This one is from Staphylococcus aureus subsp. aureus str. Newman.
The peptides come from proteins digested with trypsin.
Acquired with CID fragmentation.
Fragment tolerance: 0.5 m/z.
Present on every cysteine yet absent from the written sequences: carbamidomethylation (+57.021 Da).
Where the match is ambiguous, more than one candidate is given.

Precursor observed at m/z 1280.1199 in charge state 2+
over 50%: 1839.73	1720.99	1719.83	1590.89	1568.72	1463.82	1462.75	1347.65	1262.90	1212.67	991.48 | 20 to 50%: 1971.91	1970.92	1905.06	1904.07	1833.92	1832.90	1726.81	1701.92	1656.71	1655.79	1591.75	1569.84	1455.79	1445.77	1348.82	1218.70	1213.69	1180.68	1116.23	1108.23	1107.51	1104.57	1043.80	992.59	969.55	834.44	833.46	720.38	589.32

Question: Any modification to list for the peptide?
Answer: No modification to report.

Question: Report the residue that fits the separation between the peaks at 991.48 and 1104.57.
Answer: Observed difference: 113.09. Matching residue: leucine or isoleucine (L/I). Residue mass: 113.08.

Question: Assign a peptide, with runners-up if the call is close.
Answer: AQEQAQAIEKDENISALMNAEQK (near certain)

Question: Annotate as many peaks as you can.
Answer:
- 589.32: y5+
- 720.38: y6+
- 833.46: y7+
- 834.44: y7+ 13C
- 969.55: b9+
- 991.48: y9+
- 992.59: y9+ 13C
- 1104.57: y10+
- 1116.23: y20++
- 1180.68: y21++
- 1212.67: b11+
- 1213.69: b11+ 13C
- 1218.70: y11+
- 1347.65: y12+
- 1348.82: y12+ 13C
- 1445.77: y13-NH3+
- 1455.79: b13+
- 1462.75: y13+
- 1463.82: y13+ 13C
- 1568.72: b14+
- 1569.84: b14+ 13C
- 1590.89: y14+
- 1591.75: y14+ 13C
- 1655.79: b15+
- 1656.71: b15+ 13C
- 1719.83: y15+
- 1720.99: y15+ 13C
- 1726.81: b16+
- 1832.90: y16+
- 1833.92: y16+ 13C
- 1904.07: y17+
- 1905.06: y17+ 13C
- 1970.92: b18+
- 1971.91: b18+ 13C

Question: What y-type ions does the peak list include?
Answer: y5, y6, y7, y9, y10, y11, y12, y13, y14, y15, y16, y17, y20 and y21.

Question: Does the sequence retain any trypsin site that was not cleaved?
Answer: The enzyme failed to cut after K10, giving a count of 1.

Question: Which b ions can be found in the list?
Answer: b9, b11, b13, b14, b15, b16 and b18.